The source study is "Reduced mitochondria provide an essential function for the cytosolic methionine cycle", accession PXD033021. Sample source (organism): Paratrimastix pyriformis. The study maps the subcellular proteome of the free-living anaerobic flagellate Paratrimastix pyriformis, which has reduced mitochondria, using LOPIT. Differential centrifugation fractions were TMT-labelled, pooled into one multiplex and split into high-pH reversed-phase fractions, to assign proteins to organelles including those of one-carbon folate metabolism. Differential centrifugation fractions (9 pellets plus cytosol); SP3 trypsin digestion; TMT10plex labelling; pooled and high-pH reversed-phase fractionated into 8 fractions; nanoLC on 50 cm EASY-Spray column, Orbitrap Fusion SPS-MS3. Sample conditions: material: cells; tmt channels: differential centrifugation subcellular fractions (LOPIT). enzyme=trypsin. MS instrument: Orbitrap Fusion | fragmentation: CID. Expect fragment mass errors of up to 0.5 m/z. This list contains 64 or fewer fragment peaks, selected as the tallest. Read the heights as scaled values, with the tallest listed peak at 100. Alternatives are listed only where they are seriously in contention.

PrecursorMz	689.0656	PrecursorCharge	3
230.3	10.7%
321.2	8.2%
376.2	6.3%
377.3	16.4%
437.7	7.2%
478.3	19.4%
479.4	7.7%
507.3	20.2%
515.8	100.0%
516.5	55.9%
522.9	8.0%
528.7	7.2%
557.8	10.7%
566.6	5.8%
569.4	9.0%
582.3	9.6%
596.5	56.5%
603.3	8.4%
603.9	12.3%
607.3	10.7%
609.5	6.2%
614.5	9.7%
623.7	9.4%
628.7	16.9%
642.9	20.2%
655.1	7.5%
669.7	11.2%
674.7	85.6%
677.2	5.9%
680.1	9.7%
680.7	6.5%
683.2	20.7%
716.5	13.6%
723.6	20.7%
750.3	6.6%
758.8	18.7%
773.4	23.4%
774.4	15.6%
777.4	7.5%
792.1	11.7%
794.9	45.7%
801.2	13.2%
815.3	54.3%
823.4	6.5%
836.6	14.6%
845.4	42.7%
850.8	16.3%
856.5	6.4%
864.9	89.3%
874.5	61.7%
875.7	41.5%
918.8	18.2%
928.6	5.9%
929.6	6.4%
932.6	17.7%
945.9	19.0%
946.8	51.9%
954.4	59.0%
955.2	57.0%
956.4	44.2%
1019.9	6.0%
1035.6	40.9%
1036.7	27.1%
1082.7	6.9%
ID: [+229.1629]-FTPVVFDRPGLGLVYR (99%)
Mods: a TMT 6/10/11-plex tag on the N-terminus; Chemical formula: C96[13C]4H154N23[15N]O23; Precursor error: +1.3 ppm; Source protein: Zinc finger protein (PAPYR_7974, A0ABQ8UBK3); Species: Paratrimastix pyriformis; Stretches of unproven order: P3-V5, F6-D7, G10-L11
Matched peaks:
230.3	10.7% unassigned
321.2	8.2% y2-NH3
376.2	6.3% unassigned
377.3	16.4% b1
437.7	7.2% y8++
478.3	19.4% b2
479.4	7.7% b2 iso1
507.3	20.2% unassigned
515.8	100.0% y9++
516.5	55.9% unassigned
522.9	8.0% unassigned
528.7	7.2% unassigned
557.8	10.7% unassigned
566.6	5.8% unassigned
569.4	9.0% unassigned
582.3	9.6% unassigned
596.5	56.5% b8++
603.3	8.4% unassigned
603.9	12.3% unassigned
607.3	10.7% y5
609.5	6.2% unassigned
614.5	9.7% unassigned
623.7	9.4% unassigned
628.7	16.9% unassigned
642.9	20.2% unassigned
655.1	7.5% unassigned
669.7	11.2% unassigned
674.7	85.6% unassigned
677.2	5.9% unassigned
680.1	9.7% unassigned
680.7	6.5% unassigned
683.2	20.7% parent-H2O+++
716.5	13.6% unassigned
723.6	20.7% unassigned
750.3	6.6% unassigned
758.8	18.7% b12++
773.4	23.4% b5
774.4	15.6% unassigned
777.4	7.5% y7
792.1	11.7% unassigned
794.9	45.7% y14++
801.2	13.2% unassigned
815.3	54.3% b13++
823.4	6.5% unassigned
836.6	14.6% unassigned
845.4	42.7% y15++
850.8	16.3% unassigned
856.5	6.4% unassigned
864.9	89.3% b14++
874.5	61.7% y8
875.7	41.5% y8 iso1
918.8	18.2% unassigned
928.6	5.9% unassigned
929.6	6.4% unassigned
932.6	17.7% unassigned
945.9	19.0% b15++
946.8	51.9% unassigned
954.4	59.0% unassigned
955.2	57.0% unassigned
956.4	44.2% unassigned
1019.9	6.0% unassigned
1035.6	40.9% b7
1036.7	27.1% b7 iso1
1082.7	6.9% unassigned